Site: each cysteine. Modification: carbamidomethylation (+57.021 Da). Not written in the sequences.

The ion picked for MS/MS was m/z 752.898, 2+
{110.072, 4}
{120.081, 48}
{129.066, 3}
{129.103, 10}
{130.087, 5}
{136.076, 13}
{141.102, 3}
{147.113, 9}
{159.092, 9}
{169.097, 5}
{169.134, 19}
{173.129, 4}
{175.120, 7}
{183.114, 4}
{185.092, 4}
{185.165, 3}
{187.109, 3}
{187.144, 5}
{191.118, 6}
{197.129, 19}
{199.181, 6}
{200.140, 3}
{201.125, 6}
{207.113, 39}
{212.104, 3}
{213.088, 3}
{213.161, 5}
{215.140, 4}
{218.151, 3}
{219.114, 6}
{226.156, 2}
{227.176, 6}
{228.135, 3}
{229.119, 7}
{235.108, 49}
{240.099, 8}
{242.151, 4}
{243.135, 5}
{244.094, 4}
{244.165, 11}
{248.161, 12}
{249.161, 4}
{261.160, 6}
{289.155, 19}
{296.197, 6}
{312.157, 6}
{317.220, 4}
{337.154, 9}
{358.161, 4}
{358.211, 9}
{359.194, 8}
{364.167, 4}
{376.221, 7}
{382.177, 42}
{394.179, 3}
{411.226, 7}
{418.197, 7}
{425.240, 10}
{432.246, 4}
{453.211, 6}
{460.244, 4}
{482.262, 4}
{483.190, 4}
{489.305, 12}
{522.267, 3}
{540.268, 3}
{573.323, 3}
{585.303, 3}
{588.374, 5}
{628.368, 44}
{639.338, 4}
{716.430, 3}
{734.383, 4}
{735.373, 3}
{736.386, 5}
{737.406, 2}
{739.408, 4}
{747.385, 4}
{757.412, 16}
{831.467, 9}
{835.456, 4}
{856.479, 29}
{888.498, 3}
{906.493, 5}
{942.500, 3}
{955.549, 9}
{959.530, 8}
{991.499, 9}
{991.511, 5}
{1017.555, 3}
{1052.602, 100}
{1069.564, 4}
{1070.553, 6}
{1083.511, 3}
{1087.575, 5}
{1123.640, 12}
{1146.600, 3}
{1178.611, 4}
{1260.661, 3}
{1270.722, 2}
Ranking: {"SFFAPVVEPVDVAK": 0.90}
Modified residues: none
Theoretical neutral mass: 1503.7973 Da
Matched intensity: 61%
Cleavages seen: 11 of 13
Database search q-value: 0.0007
Protein: Uncharacterized protein (SMACR_04194, A0A8S8ZJ79)
Location: 281-294
Species: Sordaria macrospora
Order not fixed by the main ion series: S1-F2, P9-V10
Assignments:
ion	m/z
y1	147.113
y2	218.151
y3	317.220
y4	432.246
y6	628.368
y7	757.412
y8	856.479
y9	955.549
y10	1052.602
y11	1123.640
b2	235.108
b3	382.177
b4	453.211
y1-H2O	129.103
y1-NH3	130.087
y2-H2O	200.140
y2-NH3	201.125
y7-H2O	739.408
b3-H2O	364.167
a2	207.113
internal-AP-CO	141.102
internal-AP	169.097
internal-PV-CO	169.134
internal-FA-CO	191.118
internal-PV	197.129
internal-FA	219.114
internal-VE	229.119
internal-PVV	296.197
internal-PVD	312.157
internal-PVDV	411.226
internal-PVVE	425.240
internal-PVDVA	482.262
imm. F	120.081

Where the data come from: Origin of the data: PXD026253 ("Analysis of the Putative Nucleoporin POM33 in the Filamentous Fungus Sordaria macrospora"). The sample material stems from Sordaria macrospora. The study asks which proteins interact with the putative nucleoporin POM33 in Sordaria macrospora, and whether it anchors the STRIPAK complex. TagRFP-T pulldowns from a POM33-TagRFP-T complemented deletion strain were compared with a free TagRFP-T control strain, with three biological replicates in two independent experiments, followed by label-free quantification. Protease: trypsin. Spectra were acquired on Q Exactive HF. Peaks come from MaxQuant's processed lists, in which most multiply charged fragments are given as 1+.